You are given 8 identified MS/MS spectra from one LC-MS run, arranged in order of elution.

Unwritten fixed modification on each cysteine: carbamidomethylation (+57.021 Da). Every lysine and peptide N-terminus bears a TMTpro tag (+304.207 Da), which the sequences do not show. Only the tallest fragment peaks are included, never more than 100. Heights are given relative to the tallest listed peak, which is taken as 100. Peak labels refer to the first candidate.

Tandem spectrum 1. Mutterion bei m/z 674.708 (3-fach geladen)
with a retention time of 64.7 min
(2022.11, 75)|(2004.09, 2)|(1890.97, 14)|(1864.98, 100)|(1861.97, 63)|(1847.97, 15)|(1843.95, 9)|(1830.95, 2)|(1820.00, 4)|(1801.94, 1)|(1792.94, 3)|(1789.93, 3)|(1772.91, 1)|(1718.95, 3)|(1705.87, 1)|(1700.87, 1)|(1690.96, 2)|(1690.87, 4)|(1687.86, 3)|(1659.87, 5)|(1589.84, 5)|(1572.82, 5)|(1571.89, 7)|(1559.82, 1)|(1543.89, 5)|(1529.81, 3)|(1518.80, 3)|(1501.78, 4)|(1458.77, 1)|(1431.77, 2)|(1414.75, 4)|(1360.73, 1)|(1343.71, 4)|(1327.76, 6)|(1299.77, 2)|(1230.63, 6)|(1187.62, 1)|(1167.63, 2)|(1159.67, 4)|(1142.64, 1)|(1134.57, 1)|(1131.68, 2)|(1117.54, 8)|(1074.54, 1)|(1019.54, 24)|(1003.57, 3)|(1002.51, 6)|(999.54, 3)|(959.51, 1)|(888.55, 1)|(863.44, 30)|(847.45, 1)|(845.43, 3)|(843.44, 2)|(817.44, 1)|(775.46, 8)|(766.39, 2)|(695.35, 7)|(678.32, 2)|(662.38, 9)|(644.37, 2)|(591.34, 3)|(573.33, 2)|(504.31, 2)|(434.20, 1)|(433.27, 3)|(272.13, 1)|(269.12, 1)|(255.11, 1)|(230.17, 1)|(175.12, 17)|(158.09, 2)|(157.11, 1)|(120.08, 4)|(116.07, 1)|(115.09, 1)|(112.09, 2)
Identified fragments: 175.12 y1, 695.35 y5, 766.39 y6, 863.44 y7, 1019.54 y8, 1134.57 y9, 1360.73 y11, 1431.77 y12, 1518.80 y13, 1589.84 y14, 433.27 b1, 504.31 b2, 591.34 b3, 662.38 b4, 775.46 b5, 888.55 b6, 1003.57 b7, 1159.67 b8, 1327.76 b10, 1571.89 b12, 1718.95 b13, 157.11 y1-H2O, 158.09 y1-NH3, 434.20 y3-NH3, 678.32 y5-NH3, 845.43 y7-H2O, 1002.51 y8-NH3, 1117.54 y9-NH3, 1230.63 y10-NH3, 1343.71 y11-NH3, 1414.75 y12-NH3, 1501.78 y13-NH3, 1572.82 y14-NH3, 573.33 b3-H2O, 644.37 b4-H2O, 1142.64 b8-NH3, 1131.68 a8, 1299.77 a10, 1543.89 a12, 1690.96 a13, 2022.11 precursor, 112.09 imm R-NH3, 120.08 imm F
Candidate sequences:
- QASALIDRPAPFFER: near certain, 99%
Calculated monoisotopic mass: 2021.1019 Da
Share of listed intensity explained: 53%
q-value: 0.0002
Neutral mass: 2021.102 Da
Order taken from the database: P11-F12

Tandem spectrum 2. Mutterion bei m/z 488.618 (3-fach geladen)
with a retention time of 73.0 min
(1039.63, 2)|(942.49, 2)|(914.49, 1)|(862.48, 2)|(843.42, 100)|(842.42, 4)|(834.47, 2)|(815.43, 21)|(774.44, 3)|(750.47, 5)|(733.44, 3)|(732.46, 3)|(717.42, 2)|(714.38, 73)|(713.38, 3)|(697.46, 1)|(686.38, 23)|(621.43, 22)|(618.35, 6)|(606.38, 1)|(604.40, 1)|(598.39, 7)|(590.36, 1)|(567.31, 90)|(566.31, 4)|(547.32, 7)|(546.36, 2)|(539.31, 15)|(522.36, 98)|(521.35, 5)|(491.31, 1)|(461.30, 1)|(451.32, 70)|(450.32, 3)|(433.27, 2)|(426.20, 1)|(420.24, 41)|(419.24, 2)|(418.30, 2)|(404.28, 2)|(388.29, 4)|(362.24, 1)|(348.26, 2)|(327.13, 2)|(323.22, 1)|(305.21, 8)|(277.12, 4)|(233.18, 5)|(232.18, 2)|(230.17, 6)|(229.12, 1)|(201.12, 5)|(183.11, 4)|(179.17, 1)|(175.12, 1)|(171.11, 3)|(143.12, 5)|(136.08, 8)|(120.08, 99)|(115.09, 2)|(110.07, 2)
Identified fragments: 451.32 y1, 522.36 y2, 621.43 y3, 750.47 y4, 420.24 b1, 567.31 b2, 714.38 b3, 843.42 b4, 942.49 b5, 604.40 y3-NH3, 732.46 y4-H2O, 733.44 y4-NH3, 539.31 a2, 686.38 a3, 815.43 a4, 914.49 a5, 143.12 VA-CO internal, 171.11 VA internal, 201.12 EV-CO internal, 229.12 EV internal, 277.12 FE internal, 120.08 imm F, 305.21 cleaved tag
Candidate sequences:
- DFFEVAK: near certain, 99%
Calculated monoisotopic mass: 1462.8317 Da
Share of listed intensity explained: 87%
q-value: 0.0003
Neutral mass: 1462.832 Da
Order taken from the database: none

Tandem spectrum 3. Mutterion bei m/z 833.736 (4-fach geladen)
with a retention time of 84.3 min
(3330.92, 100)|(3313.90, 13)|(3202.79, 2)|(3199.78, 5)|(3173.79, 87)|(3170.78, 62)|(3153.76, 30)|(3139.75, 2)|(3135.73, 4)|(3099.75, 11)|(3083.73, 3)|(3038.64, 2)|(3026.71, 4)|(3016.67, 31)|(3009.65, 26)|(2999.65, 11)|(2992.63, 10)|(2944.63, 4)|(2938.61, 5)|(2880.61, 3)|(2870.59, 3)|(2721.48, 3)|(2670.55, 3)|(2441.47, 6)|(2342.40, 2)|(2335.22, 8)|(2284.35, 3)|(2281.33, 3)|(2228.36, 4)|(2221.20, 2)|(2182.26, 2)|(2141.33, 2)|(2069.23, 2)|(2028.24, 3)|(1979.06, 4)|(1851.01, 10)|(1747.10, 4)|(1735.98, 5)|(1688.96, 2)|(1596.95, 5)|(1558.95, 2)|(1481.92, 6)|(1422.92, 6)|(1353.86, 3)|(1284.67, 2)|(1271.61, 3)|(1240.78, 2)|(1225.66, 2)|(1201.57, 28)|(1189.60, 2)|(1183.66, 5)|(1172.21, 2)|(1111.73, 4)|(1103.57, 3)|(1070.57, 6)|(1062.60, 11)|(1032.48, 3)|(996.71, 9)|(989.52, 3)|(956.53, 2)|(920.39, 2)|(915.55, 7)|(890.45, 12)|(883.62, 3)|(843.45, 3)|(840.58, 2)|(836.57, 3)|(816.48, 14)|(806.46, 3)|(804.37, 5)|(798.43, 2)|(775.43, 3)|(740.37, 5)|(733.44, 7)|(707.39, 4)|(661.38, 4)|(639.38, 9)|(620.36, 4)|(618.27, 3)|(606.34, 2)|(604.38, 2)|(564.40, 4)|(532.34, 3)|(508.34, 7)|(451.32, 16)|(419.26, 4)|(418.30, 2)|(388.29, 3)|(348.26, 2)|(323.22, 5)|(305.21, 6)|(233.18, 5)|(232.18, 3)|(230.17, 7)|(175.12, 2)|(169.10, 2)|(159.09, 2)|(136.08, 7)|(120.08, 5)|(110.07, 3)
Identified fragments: 451.32 y1, 883.62 y2, 996.71 y3, 1111.73 y4, 1240.78 y5, 1353.86 y6, 1481.92 y7, 1596.95 y8, 1172.21 y12(2+), 419.26 b1, 532.34 b2, 661.38 b3, 775.43 b4, 890.45 b5, 989.52 b6, 1103.57 b7, 1735.98 b10, 1851.01 b11, 1979.06 b12, 2221.20 b14, 305.21 cleaved tag
Candidate sequences:
- NLENDVNSLKDQLEDLKK: very likely, 90%
Calculated monoisotopic mass: 3330.9141 Da
Share of listed intensity explained: 14%
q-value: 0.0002
Neutral mass: 3330.915 Da
Order taken from the database: S8-K10
Looks chimeric with: DVTLTVEYAPALDSVGCPER/3 at m/z 832.76, with 175.12 y1, 618.27 y5, 620.36 b3, 733.44 b4, 804.37 y7, 1032.48 y9, 1062.60 b7, 1225.66 b8, 1271.61 y12

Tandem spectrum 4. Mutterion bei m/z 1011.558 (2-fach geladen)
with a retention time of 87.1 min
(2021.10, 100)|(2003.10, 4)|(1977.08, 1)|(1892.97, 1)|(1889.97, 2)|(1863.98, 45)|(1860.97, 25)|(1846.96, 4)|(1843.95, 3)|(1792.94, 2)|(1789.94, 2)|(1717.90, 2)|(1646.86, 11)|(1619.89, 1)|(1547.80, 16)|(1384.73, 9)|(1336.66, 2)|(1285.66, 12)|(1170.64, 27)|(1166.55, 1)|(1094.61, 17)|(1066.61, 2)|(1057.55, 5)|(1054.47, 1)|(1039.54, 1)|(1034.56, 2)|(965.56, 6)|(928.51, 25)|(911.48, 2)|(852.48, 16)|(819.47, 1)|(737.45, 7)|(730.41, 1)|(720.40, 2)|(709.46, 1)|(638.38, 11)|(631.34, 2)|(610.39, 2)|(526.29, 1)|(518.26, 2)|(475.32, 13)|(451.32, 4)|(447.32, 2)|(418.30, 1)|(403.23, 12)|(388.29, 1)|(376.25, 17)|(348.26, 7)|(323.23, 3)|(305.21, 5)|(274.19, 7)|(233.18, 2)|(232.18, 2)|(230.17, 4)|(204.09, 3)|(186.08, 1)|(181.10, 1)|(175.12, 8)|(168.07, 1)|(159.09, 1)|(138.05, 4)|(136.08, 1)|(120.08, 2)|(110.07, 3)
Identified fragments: 175.12 y1, 274.19 y2, 720.40 y6, 819.47 y7, 1547.80 y14, 1646.86 y15, 376.25 b1, 475.32 b2, 348.26 a1, 447.32 a2, 305.21 cleaved tag
Candidate sequences:
- AVQRGSADNVTVM[Oxidation]VVR: very likely, 90%
Calculated monoisotopic mass: 2021.1012 Da
Share of listed intensity explained: 18%
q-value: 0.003
Neutral mass: 2021.101 Da
Order taken from the database: Q3-N9, T11-V14

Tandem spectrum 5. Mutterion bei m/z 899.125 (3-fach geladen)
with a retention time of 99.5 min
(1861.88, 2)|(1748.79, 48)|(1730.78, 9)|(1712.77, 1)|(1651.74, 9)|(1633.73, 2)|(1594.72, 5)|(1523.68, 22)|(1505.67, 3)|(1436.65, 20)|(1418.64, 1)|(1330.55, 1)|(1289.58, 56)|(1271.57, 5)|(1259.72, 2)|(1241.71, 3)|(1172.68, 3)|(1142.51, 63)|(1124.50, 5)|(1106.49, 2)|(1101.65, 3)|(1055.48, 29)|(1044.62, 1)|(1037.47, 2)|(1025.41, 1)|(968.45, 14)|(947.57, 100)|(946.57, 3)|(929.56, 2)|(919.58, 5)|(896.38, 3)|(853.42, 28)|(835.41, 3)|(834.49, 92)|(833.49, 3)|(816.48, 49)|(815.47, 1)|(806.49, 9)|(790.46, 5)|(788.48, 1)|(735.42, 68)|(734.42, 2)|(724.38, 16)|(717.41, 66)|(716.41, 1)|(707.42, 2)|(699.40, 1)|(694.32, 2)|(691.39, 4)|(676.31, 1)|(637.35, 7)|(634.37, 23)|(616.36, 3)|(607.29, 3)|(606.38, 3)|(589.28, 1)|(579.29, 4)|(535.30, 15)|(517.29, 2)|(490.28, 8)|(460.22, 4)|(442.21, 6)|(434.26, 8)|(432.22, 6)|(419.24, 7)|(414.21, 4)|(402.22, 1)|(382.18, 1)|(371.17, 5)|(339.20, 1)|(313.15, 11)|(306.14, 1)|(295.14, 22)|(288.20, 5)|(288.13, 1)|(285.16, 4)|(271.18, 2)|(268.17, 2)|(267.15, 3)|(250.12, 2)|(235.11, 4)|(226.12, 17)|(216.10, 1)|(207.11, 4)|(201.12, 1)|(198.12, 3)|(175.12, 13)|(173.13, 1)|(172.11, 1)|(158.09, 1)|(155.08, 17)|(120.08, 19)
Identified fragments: 175.12 y1, 288.20 y2, 419.24 y3, 490.28 y4, 637.35 y5, 724.38 y6, 853.42 y7, 968.45 y8, 1055.48 y9, 1142.51 y10, 1289.58 y11, 1436.65 y12, 1523.68 y13, 1594.72 y14, 1651.74 y15, 1748.79 y16, 1861.88 y17, 434.26 b1, 535.30 b2, 634.37 b3, 735.42 b4, 834.49 b5, 947.57 b6, 1044.62 b7, 1101.65 b8, 1172.68 b9, 1259.72 b10, 158.09 y1-NH3, 271.18 y2-NH3, 402.22 y3-NH3, 835.41 y7-H2O, 1037.47 y9-H2O, 1124.50 y10-H2O, 1271.57 y11-H2O, 1418.64 y12-H2O, 1505.67 y13-H2O, 1633.73 y15-H2O, 1730.78 y16-H2O, 517.29 b2-H2O, 616.36 b3-H2O, 717.41 b4-H2O, 816.48 b5-H2O, 929.56 b6-H2O, 1241.71 b10-H2O, 606.38 a3, 707.42 a4, 806.49 a5, 919.58 a6, 155.08 PG internal, 173.13 TV-CO internal, 201.12 TV internal, 207.11 SF-CO internal, 216.10 GAS internal, 226.12 PGA internal, 235.11 SF internal, 268.17 LPG internal, 288.13 ASF-H2O internal, 306.14 ASF internal, 313.15 PGAS internal, 339.20 LPGA internal, 382.18 SFF internal, 460.22 PGASF internal, 607.29 PGASFF internal, 120.08 imm F
Candidate sequences:
- ETVTVLPGASFFSSDESFAMIR: near certain, 99%
Calculated monoisotopic mass: 2694.3536 Da
Share of listed intensity explained: 91%
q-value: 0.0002
Neutral mass: 2694.353 Da
Order taken from the database: none

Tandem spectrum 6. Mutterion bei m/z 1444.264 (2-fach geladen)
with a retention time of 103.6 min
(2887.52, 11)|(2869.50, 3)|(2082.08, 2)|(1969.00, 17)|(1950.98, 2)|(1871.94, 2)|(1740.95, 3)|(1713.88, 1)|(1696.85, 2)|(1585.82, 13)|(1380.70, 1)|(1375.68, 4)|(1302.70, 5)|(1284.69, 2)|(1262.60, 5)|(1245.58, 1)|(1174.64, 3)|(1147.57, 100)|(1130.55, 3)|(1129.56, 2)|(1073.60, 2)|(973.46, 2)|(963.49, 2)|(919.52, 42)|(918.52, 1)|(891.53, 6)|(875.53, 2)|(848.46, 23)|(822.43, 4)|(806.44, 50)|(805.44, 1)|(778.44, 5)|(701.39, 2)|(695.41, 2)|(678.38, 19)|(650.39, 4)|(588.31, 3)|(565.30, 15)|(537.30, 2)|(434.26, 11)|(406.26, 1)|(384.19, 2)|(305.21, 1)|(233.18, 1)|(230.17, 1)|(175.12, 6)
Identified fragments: 175.12 y1, 588.31 y5, 701.39 y6, 848.46 y7, 963.49 y8, 1147.57 y10, 1262.60 y11, 1375.68 y12, 1585.82 y14, 1713.88 y15, 1871.94 y17, 1969.00 y18, 2082.08 y19, 434.26 b1, 565.30 b2, 678.38 b3, 806.44 b4, 919.52 b5, 1073.60 b7, 1174.64 b8, 1302.70 b9, 1740.95 b13, 1129.56 y10-H2O, 1130.55 y10-NH3, 1245.58 y11-NH3, 1696.85 y15-NH3, 1950.98 y18-H2O, 1284.69 b9-H2O, 406.26 a1, 537.30 a2, 650.39 a3, 778.44 a4, 891.53 a5, 2887.52 precursor, 384.19 PGTQ internal, 305.21 cleaved tag
Candidate sequences:
- EMIQLPGTQPILDPSDFLGLQDR: near certain, 99%
Calculated monoisotopic mass: 2886.5122 Da
Share of listed intensity explained: 95%
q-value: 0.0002
Neutral mass: 2886.513 Da
Order taken from the database: P10-I11, P14-S15, G19-D22

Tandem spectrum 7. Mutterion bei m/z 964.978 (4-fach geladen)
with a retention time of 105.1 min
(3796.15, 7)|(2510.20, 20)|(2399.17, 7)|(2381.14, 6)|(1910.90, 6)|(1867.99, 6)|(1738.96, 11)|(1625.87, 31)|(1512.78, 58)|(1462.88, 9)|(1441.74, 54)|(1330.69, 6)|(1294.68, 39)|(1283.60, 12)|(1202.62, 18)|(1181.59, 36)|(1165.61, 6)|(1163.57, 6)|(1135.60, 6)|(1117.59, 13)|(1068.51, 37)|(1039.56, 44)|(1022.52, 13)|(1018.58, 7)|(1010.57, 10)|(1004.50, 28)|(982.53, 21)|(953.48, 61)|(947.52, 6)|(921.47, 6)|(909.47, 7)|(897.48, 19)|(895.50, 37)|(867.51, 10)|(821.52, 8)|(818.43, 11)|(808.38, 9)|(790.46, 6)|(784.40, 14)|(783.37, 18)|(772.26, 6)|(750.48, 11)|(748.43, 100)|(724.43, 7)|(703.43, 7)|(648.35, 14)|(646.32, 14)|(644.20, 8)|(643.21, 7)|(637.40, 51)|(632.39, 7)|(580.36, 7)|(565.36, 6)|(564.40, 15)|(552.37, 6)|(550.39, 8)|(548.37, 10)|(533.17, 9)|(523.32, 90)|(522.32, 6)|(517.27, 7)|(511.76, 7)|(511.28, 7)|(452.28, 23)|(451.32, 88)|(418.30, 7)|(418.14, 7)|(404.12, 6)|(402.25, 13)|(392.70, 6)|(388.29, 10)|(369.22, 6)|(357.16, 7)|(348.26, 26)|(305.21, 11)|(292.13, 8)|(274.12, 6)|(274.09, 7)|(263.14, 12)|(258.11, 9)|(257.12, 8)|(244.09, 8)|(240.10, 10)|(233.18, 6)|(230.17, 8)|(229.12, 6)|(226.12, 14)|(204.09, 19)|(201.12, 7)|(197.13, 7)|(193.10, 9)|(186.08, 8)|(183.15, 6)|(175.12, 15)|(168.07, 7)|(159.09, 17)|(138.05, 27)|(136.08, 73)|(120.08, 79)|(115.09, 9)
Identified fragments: 175.12 y1, 402.25 y3, 517.27 y4, 646.32 y5, 783.37 y6, 953.48 y8, 1068.51 y9, 1181.59 y10, 1294.68 y11, 1441.74 y12, 1512.78 y13, 1625.87 y14, 1738.96 y15, 1867.99 y16, 2399.17 y20, 452.28 b1, 523.32 b2, 748.43 b4, 895.50 b5, 982.53 b6, 1039.56 b7, 1202.62 b8, 1330.69 b9, 2381.14 y20-H2O, 2510.20 y21-NH3, 1022.52 b7-NH3, 867.51 a5, 201.12 LD-CO internal, 226.12 PQ internal, 229.12 LD internal, 240.10 QE-H2O internal, 244.09 QD internal, 257.12 QQ internal, 258.11 QE internal, 292.13 YQ internal, 404.12 QDC internal, 418.14 CQE internal, 533.17 DCQE internal, 120.08 imm F, 136.08 imm Y, 305.21 cleaved tag
Candidate sequences:
- FAPQFSGYQQQDCQELLAFLLDGLHEDLNR: near certain, 99%
Calculated monoisotopic mass: 3855.8851 Da
Share of listed intensity explained: 61%
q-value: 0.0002
Neutral mass: 3855.883 Da
Order taken from the database: P3-Q4, Q11-Q14, G23-L24, L28-N29

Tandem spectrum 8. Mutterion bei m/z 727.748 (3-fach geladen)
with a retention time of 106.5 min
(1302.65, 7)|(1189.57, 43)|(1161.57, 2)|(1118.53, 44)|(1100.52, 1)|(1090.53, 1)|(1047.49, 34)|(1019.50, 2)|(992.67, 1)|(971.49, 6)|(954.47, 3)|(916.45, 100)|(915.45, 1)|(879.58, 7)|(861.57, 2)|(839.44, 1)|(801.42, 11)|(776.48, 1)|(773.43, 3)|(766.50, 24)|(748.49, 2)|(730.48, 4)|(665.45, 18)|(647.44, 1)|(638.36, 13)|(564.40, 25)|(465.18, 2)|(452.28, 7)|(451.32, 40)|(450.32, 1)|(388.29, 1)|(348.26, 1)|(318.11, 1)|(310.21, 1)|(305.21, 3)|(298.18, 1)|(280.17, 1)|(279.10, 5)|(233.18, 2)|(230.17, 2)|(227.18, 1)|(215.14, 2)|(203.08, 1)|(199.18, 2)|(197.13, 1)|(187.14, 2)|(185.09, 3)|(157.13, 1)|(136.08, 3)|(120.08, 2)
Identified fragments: 451.32 y1, 564.40 y2, 665.45 y3, 766.50 y4, 879.58 y5, 992.67 y6, 452.28 b1, 638.36 b2, 801.42 b3, 916.45 b4, 1047.49 b5, 1118.53 b6, 1189.57 b7, 1302.65 b8, 647.44 y3-H2O, 748.49 y4-H2O, 861.57 y5-H2O, 1100.52 b6-H2O, 773.43 a3, 1019.50 a5, 1090.53 a6, 1161.57 a7, 187.14 LT-CO internal, 197.13 LT-H2O internal, 199.18 LL-CO internal, 203.08 MA internal, 215.14 LT internal, 227.18 LL internal, 279.10 YD internal, 318.11 DMA internal, 465.18 WYD internal, 120.08 imm F, 136.08 imm Y, 305.21 cleaved tag
Candidate sequences:
- FWYDMAALLTTIK: near certain, 99%
Calculated monoisotopic mass: 2180.2201 Da
Share of listed intensity explained: 93%
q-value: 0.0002
Neutral mass: 2180.222 Da
Order taken from the database: none

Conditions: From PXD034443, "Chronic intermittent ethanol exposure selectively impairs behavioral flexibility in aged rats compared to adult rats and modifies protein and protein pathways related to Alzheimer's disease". Biological source: Rattus norvegicus. enzyme=trypsin. Run on Q Exactive HF.